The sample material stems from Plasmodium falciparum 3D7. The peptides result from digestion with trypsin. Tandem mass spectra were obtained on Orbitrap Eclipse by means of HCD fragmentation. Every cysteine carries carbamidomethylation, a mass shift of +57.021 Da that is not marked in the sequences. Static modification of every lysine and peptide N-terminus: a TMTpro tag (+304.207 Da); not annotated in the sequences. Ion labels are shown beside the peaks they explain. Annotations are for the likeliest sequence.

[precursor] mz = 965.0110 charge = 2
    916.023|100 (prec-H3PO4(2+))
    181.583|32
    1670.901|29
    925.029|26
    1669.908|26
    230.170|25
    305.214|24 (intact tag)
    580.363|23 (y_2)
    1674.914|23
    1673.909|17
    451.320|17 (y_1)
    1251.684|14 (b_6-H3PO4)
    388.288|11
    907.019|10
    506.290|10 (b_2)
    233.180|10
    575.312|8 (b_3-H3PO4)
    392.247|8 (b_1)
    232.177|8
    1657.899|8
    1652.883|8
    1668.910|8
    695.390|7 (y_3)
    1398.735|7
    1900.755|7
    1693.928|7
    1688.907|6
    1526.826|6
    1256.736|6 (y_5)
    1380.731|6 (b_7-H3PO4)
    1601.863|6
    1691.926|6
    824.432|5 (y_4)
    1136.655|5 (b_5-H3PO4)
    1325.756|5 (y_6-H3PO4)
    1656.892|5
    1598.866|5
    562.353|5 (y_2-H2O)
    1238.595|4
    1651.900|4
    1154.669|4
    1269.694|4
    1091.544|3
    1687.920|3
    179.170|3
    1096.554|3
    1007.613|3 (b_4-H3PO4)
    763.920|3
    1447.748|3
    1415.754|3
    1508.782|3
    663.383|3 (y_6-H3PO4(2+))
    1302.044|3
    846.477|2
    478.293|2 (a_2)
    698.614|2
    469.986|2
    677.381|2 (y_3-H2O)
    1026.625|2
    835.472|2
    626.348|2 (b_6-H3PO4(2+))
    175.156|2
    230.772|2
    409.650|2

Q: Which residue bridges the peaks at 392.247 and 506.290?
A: Delta = 114.043; match: asparagine (N) (residue mass 114.043).

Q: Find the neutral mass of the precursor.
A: First m/z − 1.00728, then × 2: 1928.007 Da.

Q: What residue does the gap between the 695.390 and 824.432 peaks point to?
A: The gap equals 129.042 and corresponds to glutamate (E), which has a residue mass of 129.043.

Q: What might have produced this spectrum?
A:
- SNS(+79.97)KEDEK - near certain, 99%

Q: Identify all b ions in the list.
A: b1 and b2.

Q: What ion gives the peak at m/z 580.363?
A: m/z: 580.363 | Ion: y_2 | Description: the last 2 residues (EK), charge 1+

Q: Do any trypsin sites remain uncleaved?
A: The peptide has 1, after K4.